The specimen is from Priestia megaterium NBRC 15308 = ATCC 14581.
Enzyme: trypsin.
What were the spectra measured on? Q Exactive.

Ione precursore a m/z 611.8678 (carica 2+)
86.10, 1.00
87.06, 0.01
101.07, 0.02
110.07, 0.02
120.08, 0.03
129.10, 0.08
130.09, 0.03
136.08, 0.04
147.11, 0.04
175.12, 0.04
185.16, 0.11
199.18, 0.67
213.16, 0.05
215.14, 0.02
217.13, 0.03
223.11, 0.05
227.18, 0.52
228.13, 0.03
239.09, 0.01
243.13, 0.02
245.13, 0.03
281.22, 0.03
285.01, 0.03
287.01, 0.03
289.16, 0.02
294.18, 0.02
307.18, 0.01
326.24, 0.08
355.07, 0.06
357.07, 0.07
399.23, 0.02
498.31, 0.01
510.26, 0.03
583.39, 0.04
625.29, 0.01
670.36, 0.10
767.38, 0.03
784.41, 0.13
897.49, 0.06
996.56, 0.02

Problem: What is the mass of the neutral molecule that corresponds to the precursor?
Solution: First m/z − 1.00728, then × 2: 1221.721 Da.

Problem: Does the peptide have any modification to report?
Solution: No, none.

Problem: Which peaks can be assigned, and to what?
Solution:
175.12 → y1 +R
289.16 → y2 +N
307.18 → y5++ +PNL
670.36 → y6 +G
784.41 → y7 +N
897.49 → y8 +I
996.56 → y9 +V
227.18 → b2 +IL
326.24 → b3 +V
767.38 → y7-NH3
199.18 → a2
185.16 → int LV-CO
213.16 → int LV
228.13 → int IN
86.10 → imm L/I
87.06 → imm N

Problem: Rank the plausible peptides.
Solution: ILVINGPNLNR - 0.99

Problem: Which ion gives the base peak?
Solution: m/z 86.10 = imm L/I; the immonium ion of leucine or isoleucine.

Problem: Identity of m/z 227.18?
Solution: The ion b2 accounts for m/z 227.18: the first 2 residues (IL), charge 1+.

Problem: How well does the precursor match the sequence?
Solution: Against the calculated m/z of 611.8670, the error is +1.4 ppm.